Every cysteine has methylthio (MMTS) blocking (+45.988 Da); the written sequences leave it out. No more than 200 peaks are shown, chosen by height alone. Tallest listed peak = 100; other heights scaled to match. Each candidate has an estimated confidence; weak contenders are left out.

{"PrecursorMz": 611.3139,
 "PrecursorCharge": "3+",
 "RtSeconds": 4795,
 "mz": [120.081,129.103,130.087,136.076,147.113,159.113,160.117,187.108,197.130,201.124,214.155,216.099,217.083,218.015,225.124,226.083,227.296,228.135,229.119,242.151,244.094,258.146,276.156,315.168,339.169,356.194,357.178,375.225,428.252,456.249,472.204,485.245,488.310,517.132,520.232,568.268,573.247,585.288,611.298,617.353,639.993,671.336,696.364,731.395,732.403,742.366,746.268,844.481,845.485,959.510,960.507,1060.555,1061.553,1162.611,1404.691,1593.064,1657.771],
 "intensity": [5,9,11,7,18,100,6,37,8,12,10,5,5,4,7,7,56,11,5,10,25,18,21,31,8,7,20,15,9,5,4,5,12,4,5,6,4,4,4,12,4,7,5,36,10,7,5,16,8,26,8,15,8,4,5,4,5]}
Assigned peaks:
147.113	y1 +K
276.156	y2 +E
375.225	y3 +V
488.310	y4 +L
617.353	y5 +E
731.395	y6 +N
844.481	y7 +L
959.510	y8 +D
1060.555	y9 +T
1404.691	y12 +NET
187.108	b2 +SV
315.168	b3 +Q
428.252	b4 +I
671.336	b6 +NE
129.103	y1-18
130.087	y1-17
258.146	y2-18
159.113	a2
201.124	int(DL-28)
214.155	int(QI-28)
216.099	int(NE-28)
217.083	int(TD)
226.083	int(NE-18)
228.135	int(VQ)
229.119	int(DL)
242.151	int(QI)
244.094	int(NE)
339.169	int(INE-18)
356.194	int(QIN)
357.178	int(INE)
456.249	int(NELV)
472.204	int(DLNE)
160.117	a2 iso1
732.403	y6 iso1
845.485	y7 iso1
960.507	y8 iso1
1061.553	y9 iso1
Putative IDs: {"SVQINETTDLNELVEK": 0.99}
Modifications: none
Elemental formula: C77H130N20O31
Monoisotopic mass: 1830.9211 Da
Backbone bonds with an ion: 13 of 15
Source protein: ATP-citrate synthase alpha chain protein 1 (ACLA-1, Q9SGY2)
Taxon: Arabidopsis thaliana
Order not shown by the fragments: S1-V2, N5-E6

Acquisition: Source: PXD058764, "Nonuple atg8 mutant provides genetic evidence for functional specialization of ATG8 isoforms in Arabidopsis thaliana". Source organism: Arabidopsis thaliana. Experimental condition: strain: Col-0; material: seedlings, 7-day-old; extract: streptavidin pull-down of biotinylated proteins, on-bead trypsin digest. Digested with trypsin. The mass spectrometer used was Orbitrap Exploris 480, with HCD as the fragmentation method.